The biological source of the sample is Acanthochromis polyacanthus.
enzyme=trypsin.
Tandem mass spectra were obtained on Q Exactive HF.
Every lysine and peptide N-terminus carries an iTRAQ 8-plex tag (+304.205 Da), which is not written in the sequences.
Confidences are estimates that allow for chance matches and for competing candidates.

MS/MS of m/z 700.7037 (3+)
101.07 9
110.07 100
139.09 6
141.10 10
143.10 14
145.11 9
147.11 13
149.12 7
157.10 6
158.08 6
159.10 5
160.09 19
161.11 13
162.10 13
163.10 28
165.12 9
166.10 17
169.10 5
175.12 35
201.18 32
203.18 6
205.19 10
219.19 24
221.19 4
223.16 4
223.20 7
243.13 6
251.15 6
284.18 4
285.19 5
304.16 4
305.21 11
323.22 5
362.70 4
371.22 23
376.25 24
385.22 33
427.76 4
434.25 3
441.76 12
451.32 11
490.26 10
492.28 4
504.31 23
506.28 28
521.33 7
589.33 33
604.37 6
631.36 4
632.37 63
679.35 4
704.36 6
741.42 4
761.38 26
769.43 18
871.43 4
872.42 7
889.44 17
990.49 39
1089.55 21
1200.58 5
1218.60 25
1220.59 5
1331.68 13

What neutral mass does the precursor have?
2099.089 Da = 3 × (m/z − 1.00728).

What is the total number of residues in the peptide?
16 residues long.

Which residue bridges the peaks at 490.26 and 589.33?
The peaks are 99.07 apart, matching valine (V) with residue mass 99.07.

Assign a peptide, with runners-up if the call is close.
  AQQHLEVTQGDVSVER, 0.99

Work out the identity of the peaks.
175.12 y1
304.16 y2
490.26 y4
589.33 y5
704.36 y6
761.38 y7
889.44 y8
990.49 y9
1089.55 y10
1218.60 y11
1331.68 y12
376.25 b1
504.31 b2
632.37 b3
769.43 b4
385.22 b4^2
441.76 b5^2
506.28 b6^2
871.43 y8-H2O
872.42 y8-NH3
1200.58 y11-H2O
604.37 a3
223.16 internal-HL-CO
243.13 internal-LE
251.15 internal-HL
101.07 imm Q
110.07 imm H
305.21 cleaved tag